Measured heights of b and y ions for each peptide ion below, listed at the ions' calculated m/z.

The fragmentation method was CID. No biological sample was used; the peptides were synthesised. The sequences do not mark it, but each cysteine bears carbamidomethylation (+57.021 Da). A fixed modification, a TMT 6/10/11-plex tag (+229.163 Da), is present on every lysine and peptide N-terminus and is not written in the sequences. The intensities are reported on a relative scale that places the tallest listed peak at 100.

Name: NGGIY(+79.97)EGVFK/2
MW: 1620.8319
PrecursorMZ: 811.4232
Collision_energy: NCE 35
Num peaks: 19
344.213 42 b1
376.276 66 y1
401.235 37 b2
458.256 37 b3
523.344 89 y2
526.257 5 y6^2
571.340 42 b4
622.413 19 y3
639.820 2 y9^2
679.434 100 y4
814.370 3 b5
943.412 67 b6
1000.434 22 b7
1051.506 48 y6
1099.502 68 b8
1164.590 16 y7
1221.612 43 y8
1246.571 53 b9
1278.633 64 y9

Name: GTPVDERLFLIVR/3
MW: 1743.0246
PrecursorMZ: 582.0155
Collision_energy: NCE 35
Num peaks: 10
388.239 2 b2
458.808 9 y7^2
500.355 1 y4
523.329 100 y8^2
647.424 2 y5
678.904 2 y11^2
699.387 37 b5
735.930 5 b11^2
760.508 2 y6
785.464 5 b12^2

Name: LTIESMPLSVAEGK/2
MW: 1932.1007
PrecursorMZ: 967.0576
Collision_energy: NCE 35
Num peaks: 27
343.254 8 b1
376.276 3 y1
433.297 20 y2
444.302 13 b2
557.386 11 b3
562.340 7 y3
633.377 19 y4
686.429 32 b4
732.445 9 y5
745.410 4 y12^2
773.461 39 b5
819.477 14 y6
904.501 43 b6
932.561 4 y7
1001.554 3 b7
1029.614 100 y8
1114.638 9 b8
1160.655 17 y9
1201.670 6 b9
1247.687 34 y10
1300.738 4 b10
1371.776 7 b11
1376.729 21 y11
1489.813 9 y12
1500.818 12 b12
1557.840 2 b13
1590.861 16 y13

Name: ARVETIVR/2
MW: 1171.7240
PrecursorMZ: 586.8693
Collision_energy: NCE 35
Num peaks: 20
175.119 14 y1
274.187 3 y2
301.207 3 b1
343.213 3 b4^2
358.719 2 y6^2
387.271 3 y3
393.737 5 b5^2
436.769 10 y7^2
450.279 12 b6^2
457.308 12 b2
488.319 48 y4
499.813 25 b7^2
556.377 100 b3
617.362 5 y5
685.419 37 b4
716.430 12 y6
786.467 2 b5
872.531 1 y7
899.551 14 b6
998.620 58 b7

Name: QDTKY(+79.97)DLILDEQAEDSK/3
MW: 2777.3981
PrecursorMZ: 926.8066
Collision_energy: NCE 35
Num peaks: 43
358.229 4 b1
376.276 29 y1
463.308 46 y2
466.284 3 b4^2
473.256 34 b2
518.261 2 y7^2
574.303 3 b3
575.775 2 y8^2
578.335 17 y3
587.799 6 b5^2
632.317 2 y9^2
645.313 65 b6^2
688.859 3 y10^2
701.855 17 b7^2
707.377 29 y4
745.401 8 y11^2
758.397 36 b8^2
778.414 38 y5
802.914 10 y12^2
814.939 35 b9^2
872.452 100 b10^2
906.473 32 y6
931.561 1 b4
936.973 16 b11^2
1001.003 22 b12^2
1035.516 44 y7
1036.521 43 b13^2
1101.043 24 b14^2
1103.058 1 y14^2
1150.542 30 y8
1153.582 27 y15^2
1158.556 45 b15^2
1174.591 4 b5
1202.072 15 b16^2
1211.096 7 y16^2
1263.627 32 y9
1289.618 8 b6
1376.711 8 y10
1402.702 2 b7
1489.795 18 y11
1515.786 3 b8
1604.822 3 y12
1628.870 1 b9

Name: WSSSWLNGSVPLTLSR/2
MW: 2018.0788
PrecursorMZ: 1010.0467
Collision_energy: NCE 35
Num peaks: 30
375.235 3 y3
416.250 22 b1
476.283 10 y4
503.282 16 b2
589.367 5 y5
590.314 15 b3
671.878 2 y12^2
677.346 24 b4
686.420 100 y6
785.488 15 y7
802.426 3 y15^2
863.425 41 b5
872.520 13 y8
929.541 55 y9
976.509 43 b6
1043.584 45 y10
1090.552 23 b7
1147.573 12 b8
1156.668 40 y11
1234.605 31 b9
1333.674 57 b10
1342.748 20 y12
1429.780 18 y13
1430.727 17 b11
1516.812 20 y14
1543.811 6 b12
1603.844 32 y15
1644.858 11 b13
1757.942 3 b14
1844.974 8 b15

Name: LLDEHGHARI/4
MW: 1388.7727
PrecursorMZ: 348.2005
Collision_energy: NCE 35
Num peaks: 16
230.798 17 y6^3
273.812 36 y7^3
277.164 9 y5^2
288.203 1 y2
312.155 12 y8^3
359.240 12 y3
410.215 13 y7^2
420.233 4 b9^3
456.338 15 b2
467.728 100 y8^2
496.299 4 y4
516.277 1 b7^2
524.270 3 y9^2
553.320 7 y5
571.365 43 b3
700.408 1 b4